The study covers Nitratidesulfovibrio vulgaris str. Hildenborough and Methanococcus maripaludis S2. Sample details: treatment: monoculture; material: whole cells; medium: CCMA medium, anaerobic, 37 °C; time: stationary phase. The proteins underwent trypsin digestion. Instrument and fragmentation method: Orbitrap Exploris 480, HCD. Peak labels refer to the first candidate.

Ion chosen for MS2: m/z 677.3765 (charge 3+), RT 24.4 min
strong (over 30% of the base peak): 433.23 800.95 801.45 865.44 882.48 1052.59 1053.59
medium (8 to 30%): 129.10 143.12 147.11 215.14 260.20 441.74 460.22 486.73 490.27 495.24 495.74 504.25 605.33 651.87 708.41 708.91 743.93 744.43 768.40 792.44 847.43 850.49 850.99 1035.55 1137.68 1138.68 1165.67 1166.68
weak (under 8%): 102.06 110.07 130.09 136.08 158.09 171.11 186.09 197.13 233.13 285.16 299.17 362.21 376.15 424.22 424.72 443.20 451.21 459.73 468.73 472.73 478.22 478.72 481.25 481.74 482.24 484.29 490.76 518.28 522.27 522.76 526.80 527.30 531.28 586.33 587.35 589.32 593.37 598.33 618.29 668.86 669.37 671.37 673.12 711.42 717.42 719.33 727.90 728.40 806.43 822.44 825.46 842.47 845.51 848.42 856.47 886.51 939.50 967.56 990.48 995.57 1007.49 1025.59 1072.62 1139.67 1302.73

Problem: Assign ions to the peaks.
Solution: {"y1-18": 129.10, "y1-17": 130.09, "imm. Y": 136.08, "y1": 147.11, "internal-NLG": 285.16, "y3": 362.21, "internal-PYD": 376.15, "y7-18(2+)": 424.22, "y7-17(2+)": 424.72, "y7(2+)": 433.23, "b9(2+)": 441.74, "y8-17(2+)": 481.25, "b4": 484.29, "internal-PYDK": 504.25, "y9(2+)": 518.28, "b11(2+)": 526.80, "b11(2+) M+1": 527.30, "b5": 598.33, "y5": 605.33, "internal-PYDKN": 618.29, "parent-18(3+)": 671.37, "b6": 711.42, "y6": 768.40, "b8": 825.46, "y7-18": 847.43, "y7-17": 848.42, "y7": 865.44, "b9": 882.48, "b10": 995.57, "y9": 1035.55, "b11": 1052.59, "b11 M+1": 1053.59, "a12": 1137.68, "a12 M+1": 1138.68, "b12": 1165.67, "b12 M+1": 1166.68}

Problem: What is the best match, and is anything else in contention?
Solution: IRDVNLGGGLGIPYDKNTK (high)

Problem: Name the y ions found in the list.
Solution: y1, y3, y5, y6, y7 and y9.

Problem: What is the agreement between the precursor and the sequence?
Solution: Referenced to the computed m/z of 677.3725, the error is +5.9 ppm.

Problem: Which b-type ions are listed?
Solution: b4, b5, b6, b8, b9, b10, b11 and b12.

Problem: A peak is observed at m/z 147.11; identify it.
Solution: m/z 147.11 represents y1, namely the last residue (K), charge 1+.